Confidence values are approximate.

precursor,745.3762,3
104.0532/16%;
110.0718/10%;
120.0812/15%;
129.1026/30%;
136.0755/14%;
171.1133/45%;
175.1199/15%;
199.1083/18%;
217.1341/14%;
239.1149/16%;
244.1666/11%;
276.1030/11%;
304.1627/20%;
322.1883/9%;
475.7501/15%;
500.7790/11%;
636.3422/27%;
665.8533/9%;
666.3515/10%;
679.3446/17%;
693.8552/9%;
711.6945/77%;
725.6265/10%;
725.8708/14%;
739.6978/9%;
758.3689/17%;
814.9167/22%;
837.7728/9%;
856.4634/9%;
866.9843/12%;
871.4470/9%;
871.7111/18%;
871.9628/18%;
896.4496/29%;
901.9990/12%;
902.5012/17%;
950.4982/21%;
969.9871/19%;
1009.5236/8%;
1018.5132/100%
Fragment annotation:
120.0812: F immonium
136.0755: Y immonium
171.1133: a2
175.1199: y1
199.1083: b2
500.7790: y8++
636.3422: y11++
679.3446: y17+++
693.8552: y12++
711.6945: y18+++
739.6978: precursor-NH3+++
758.3689: y13++
814.9167: y14++
896.4496: y15++
969.9871: y16++
1018.5132: y17++
Candidate sequences:
- TPPFYIEDGVDVDENVRLR (99%)
Calculated monoisotopic mass: 2233.1015 Da
Error: +2.4 ppm
Bonds covered: 10 of 18
Stretches of unproven order: G9-D11, V12-L18

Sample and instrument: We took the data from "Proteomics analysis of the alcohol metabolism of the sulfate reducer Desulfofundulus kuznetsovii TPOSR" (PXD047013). Sample origin: Desulfofundulus sp. TPOSR. The sample was digested using trypsin. Fragmentation by HCD; spectra measured on Orbitrap Exploris 480.